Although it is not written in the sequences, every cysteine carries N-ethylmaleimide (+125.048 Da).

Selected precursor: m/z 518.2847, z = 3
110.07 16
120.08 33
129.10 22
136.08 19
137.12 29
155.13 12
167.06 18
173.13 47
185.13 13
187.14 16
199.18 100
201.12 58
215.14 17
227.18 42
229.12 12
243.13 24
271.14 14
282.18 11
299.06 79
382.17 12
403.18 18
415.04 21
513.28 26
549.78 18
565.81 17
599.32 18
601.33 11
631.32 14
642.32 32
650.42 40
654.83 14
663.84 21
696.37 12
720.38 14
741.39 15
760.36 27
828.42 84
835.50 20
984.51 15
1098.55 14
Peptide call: ILEVNGVSVEGATHK
Match confidence: 0.99
Close rivals: none
PTMs: none | Chemical formula: C67H113N19O23 | Precursor mass error: +4.2 ppm | Intensity explained: 55% | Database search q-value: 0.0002 | Measured neutral mass: 1551.832 Da
Labelled peaks: 199.18 is a2, 828.42 is y8, 201.12 is internal EV-28, 227.18 is b2, 642.32 is y6, 513.28 is y5, 243.13 is internal LE, 129.10 is y1-18, 663.84 is y13^2, 549.78 is y11^2, 599.32 is y12^2, 215.14 is internal LE-28, 110.07 is imm(H), 984.51 is y10, 741.39 is y7, 654.83 is y13-18^2, 1098.55 is y11, 720.38 is y14^2, 271.14 is internal VNG, 229.12 is internal EV

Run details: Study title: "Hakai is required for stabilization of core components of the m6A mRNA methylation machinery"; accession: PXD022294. organism=Drosophila melanogaster. Sample details: strain: S2R+; material: cells; silac mix: Hakai knockdown (heavy) vs lacZ control knockdown (light), forward. Protease: trypsin. Note that the data were acquired on Q Exactive Plus with HCD fragmentation.